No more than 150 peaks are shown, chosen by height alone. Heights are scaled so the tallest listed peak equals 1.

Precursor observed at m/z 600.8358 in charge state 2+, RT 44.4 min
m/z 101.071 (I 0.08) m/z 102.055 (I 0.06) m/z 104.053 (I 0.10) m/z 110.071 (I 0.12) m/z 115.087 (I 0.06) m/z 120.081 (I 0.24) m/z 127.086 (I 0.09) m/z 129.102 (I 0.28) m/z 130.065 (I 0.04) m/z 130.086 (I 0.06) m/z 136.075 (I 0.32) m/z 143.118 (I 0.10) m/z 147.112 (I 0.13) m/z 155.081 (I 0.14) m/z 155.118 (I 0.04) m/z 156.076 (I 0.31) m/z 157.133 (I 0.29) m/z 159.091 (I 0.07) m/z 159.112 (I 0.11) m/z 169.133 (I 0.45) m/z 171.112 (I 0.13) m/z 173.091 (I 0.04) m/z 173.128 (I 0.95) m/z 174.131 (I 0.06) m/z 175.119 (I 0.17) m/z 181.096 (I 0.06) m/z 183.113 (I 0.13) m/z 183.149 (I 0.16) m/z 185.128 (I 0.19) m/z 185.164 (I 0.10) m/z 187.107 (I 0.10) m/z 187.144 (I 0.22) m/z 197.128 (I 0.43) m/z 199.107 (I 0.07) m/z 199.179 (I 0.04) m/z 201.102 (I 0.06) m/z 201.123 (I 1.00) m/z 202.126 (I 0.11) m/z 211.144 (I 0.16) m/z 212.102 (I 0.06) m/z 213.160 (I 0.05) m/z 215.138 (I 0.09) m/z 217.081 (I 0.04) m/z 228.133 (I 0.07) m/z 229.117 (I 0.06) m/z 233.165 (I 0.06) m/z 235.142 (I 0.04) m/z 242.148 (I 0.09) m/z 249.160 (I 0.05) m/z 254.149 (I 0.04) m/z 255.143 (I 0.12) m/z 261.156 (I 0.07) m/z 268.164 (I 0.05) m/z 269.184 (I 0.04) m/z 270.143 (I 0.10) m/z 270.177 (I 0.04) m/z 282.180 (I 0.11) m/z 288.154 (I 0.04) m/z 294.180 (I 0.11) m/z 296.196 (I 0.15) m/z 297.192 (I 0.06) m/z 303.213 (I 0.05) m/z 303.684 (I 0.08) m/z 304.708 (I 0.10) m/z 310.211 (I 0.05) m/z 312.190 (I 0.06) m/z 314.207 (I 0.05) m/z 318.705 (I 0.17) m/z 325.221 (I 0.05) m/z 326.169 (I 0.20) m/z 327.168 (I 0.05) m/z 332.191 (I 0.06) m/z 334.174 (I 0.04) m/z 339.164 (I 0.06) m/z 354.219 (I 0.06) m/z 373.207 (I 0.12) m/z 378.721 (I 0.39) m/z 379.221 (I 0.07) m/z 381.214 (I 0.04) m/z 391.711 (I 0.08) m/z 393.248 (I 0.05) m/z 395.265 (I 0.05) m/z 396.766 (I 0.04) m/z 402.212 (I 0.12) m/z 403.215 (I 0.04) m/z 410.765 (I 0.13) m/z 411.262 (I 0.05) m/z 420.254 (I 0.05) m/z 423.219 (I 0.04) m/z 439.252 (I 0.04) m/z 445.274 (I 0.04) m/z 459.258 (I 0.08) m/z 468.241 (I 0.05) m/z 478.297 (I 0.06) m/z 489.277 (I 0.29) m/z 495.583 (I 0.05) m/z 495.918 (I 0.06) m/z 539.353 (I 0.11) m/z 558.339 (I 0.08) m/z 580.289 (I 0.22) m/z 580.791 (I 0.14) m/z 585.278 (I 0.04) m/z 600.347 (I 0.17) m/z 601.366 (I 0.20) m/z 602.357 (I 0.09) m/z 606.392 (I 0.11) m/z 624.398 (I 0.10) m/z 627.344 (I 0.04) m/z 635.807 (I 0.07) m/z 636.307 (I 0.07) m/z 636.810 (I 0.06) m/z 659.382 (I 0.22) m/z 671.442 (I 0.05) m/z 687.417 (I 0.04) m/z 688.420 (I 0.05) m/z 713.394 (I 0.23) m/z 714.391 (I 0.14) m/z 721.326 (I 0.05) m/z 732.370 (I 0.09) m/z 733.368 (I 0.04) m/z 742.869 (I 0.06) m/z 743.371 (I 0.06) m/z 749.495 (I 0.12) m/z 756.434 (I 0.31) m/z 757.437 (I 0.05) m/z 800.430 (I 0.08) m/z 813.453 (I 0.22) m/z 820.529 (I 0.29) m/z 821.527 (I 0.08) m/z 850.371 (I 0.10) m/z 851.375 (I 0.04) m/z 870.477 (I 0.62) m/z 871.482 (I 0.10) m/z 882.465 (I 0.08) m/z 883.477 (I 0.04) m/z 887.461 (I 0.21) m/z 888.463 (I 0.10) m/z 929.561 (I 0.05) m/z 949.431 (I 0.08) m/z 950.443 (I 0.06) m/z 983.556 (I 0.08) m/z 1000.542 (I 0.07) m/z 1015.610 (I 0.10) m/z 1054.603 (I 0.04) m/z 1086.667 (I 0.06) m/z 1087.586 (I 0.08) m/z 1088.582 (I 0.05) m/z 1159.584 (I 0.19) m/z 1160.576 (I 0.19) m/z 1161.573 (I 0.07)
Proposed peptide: ISISSPTIFVH
Est. probability: 0.99
Runners-up: n/a
Backbone bonds with an ion: 7 of 10
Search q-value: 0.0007
Peptide ends: one end was not made by the enzyme
Fragment assignments: imm(H) (110.07), imm(F) (120.08), y(1) (156.08), a(2) (173.13), a(2) 13C (174.13), b(2)-H2O (183.11), b(2) (201.12), b(2) 13C (202.13), y(2) (255.14), internal SIS-H2O (270.14), internal SIS (288.15), internal PTI-H2O (294.18), b(3)-H2O (296.20), internal PTI (312.19), b(3) (314.21), y(7)-H2O^2 (391.71), y(3) (402.21), y(3) 13C (403.22), internal PTIF (459.26), y(6) (713.39), y(6) 13C (714.39), y(7) (800.43), y(8) (887.46), y(8) 13C (888.46), y(9) (1000.54)

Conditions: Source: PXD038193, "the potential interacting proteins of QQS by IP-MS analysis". The sample was sourced from Arabidopsis thaliana. Conditions of this sample: material: anthers; time: flower stage 12-15; genotype: QQS overexpression (35S:QQS-Flag); extract: anti-FLAG immunoprecipitation. The protein sample was treated with trypsin for digestion. Spectra were recorded on LTQ using HCD fragmentation.